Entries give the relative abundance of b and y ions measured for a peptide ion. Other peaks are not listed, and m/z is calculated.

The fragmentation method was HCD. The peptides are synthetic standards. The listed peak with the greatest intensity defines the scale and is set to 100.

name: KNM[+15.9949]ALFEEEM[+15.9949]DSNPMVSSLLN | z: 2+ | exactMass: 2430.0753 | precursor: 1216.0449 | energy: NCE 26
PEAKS
  133.061,9 y1
  246.145,40 y2
  359.229,7 y3
  390.181,8 b3
  446.261,8 y4
  461.218,9 b4
  533.293,36 y5
  574.302,42 b5
  632.361,15 y6
  721.370,38 b6
  786.321,17 b13++
  834.848,13 b14++
  850.413,31 b7
  860.455,56 y8
  900.368,63 b15++
  949.902,100 b16++
  993.418,40 b17++
  1036.934,15 b18++
  1093.476,33 b19++
  1108.498,14 b9
  1150.018,27 b20++
  1571.635,11 b13
//

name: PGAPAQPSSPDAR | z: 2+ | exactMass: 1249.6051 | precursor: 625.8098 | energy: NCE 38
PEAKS
  155.081,42 b2
  175.119,18 y1
  226.119,55 b3
  246.156,49 y2
  323.171,11 b4
  394.208,7 b5
  458.236,6 y4
  513.254,10 y10++
  522.267,5 b6
  632.300,8 y6
  729.353,100 y7
  857.411,6 y8
  928.448,10 y9
  1025.501,26 y10
  1153.560,9 y12
//

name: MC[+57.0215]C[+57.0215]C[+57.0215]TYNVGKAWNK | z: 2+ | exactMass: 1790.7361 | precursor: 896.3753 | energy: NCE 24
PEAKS
  261.156,50 y2
  292.078,40 b2
  447.235,38 y3
  452.109,19 b3
  518.272,39 y4
  612.140,13 b4
  703.389,100 y6
  713.187,11 b5
  750.840,87 y12++
  802.457,16 y7
  823.323,17 b13++
  830.855,46 y13++
  916.500,51 y8
  1079.563,20 y9
  1089.362,47 b8
  1180.611,22 y10
  1340.642,17 y11
  1345.516,13 b11
//

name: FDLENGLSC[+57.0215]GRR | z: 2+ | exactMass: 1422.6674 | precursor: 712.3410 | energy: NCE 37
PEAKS
  175.119,49 y1
  263.103,42 b2
  376.187,12 b3
  403.208,4 y7++
  460.230,36 y8++
  505.229,5 b4
  524.751,4 y9++
  581.293,100 y10++
  619.272,7 b5
  638.807,6 y11++
  789.378,8 b7
  805.410,6 y7
  919.453,4 y8
//

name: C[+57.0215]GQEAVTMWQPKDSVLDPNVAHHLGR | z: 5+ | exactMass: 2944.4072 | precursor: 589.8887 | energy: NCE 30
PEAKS
  175.119,9 y1
  218.059,2 b2
  232.140,5 y2
  241.645,2 y4++
  310.175,5 y5++
  334.186,15 y9+++
  345.224,7 y3
  345.693,5 y6++
  346.118,14 b3
  395.228,4 y7++
  452.249,8 y8++
  475.161,19 b4
  482.283,15 y4
  500.775,100 y9++
  546.198,33 b5
  558.289,17 y10++
  585.648,10 y16+++
  614.831,13 y11++
  619.342,19 y5
  645.266,8 b6
  664.365,1 y12++
  690.361,36 y18+++
  690.379,36 y6
  707.881,4 y13++
  734.041,8 y19+++
  746.314,4 b7
  765.395,7 y14++
  767.723,25 y20+++
  877.968,24 y16++
  903.491,4 y8
  1000.544,18 y9
  1115.570,3 y10
//

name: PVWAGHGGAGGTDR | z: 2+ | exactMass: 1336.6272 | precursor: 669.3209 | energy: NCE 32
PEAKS
  175.119,28 y1
  197.128,37 b2
  383.208,20 b3
  414.191,13 y9++
  442.702,17 y10++
  454.245,8 b4
  478.221,21 y11++
  571.260,100 y12++
  620.794,6 y13++
  633.295,7 y7
  648.325,8 b6
  690.317,48 y8
  827.375,28 y9
  884.397,58 y10
  955.434,59 y11
  1141.513,42 y12
//